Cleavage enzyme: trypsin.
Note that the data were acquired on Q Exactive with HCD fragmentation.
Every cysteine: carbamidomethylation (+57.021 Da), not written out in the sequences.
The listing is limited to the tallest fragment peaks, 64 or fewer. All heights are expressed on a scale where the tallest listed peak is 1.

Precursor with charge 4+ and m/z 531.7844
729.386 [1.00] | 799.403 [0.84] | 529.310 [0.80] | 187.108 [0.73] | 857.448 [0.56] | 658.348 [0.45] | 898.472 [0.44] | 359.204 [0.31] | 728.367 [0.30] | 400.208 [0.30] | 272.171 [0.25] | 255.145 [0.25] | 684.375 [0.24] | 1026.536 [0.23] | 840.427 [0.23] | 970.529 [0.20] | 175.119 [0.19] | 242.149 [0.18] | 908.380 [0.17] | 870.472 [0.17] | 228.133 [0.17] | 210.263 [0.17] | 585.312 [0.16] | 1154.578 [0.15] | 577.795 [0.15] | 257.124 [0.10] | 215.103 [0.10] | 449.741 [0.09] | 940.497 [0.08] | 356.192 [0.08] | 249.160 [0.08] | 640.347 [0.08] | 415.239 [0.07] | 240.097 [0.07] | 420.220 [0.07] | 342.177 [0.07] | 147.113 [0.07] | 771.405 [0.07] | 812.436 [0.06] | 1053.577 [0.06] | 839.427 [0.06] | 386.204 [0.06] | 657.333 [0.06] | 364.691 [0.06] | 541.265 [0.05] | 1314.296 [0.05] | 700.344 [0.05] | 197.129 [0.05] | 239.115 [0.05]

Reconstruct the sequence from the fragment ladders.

With a charge of 4+, the precursor at m/z 531.7844 amounts to 2123.108 Da as a neutral molecule.

y ladder as read from the C-terminus, with water plus a proton (19.018) as the base:
y1 175.119: +156.101 = R
y2 272.171: +97.052 = P
y3 359.204: +87.033 = S
y5 529.310: +170.106 = maybe A + V, or G + L/I; order not shown
y6 658.348: +129.038 = E
y7 729.386: +71.038 = A
y8 857.448: +128.062 = Q
y9 970.529: +113.081 = L/I
From the end of the y ladder to the whole peptide (MH+): 1153.59 = residues left unassigned

b ions: N-terminus first, starting mass one proton (1.007):
b2 215.103: +214.096 = maybe D + V; order not shown
b 657.333: +442.230 = residues left unassigned
b 728.367: +71.034 = A
b 799.403: +71.036 = A
b 898.472: +99.069 = V
b 1026.536: +128.064 = Q
b 1154.578: +128.042 = Q

What the steps support is <gap 214.096><gap 442.230>AAVQQLQAE<gap 170.106>SPR; they leave the rest open. Each L may be isoleucine.

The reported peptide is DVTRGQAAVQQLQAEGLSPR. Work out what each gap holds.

- DV: calculated 214.095, observed 214.096
- TRGQ: calculated 442.229, observed 442.230
- GL: calculated 170.106, observed 170.106
The peptide's calculated mass is 2123.108 Da.

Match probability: 99%
Peak labels:
| m/z | ion |
|---|---|
| 175.119 | y1 |
| 187.108 | a2 |
| 215.103 | b2 |
| 228.133 | y4-NH3++ |
| 242.149 | QL internal |
| 255.145 | y2-NH3 |
| 257.124 | QQ internal |
| 272.171 | y2 |
| 342.177 | y3-NH3 |
| 356.192 | y7-H2O++ |
| 359.204 | y3 |
| 364.691 | b7++ |
| 400.208 | b8++ |
| 420.220 | y8-H2O++ |
| 449.741 | b9++ |
| 529.310 | y5 |
| 577.795 | b11++ |
| 640.347 | y6-H2O |
| 657.333 | b6 |
| 658.348 | y6 |
| 728.367 | b7 |
| 729.386 | y7 |
| 771.405 | a8 |
| 799.403 | b8 |
| 839.427 | y8-H2O |
| 840.427 | y8-NH3 |
| 857.448 | y8 |
| 898.472 | b9 |
| 970.529 | y9 |
| 1026.536 | b10 |
| 1154.578 | b11 |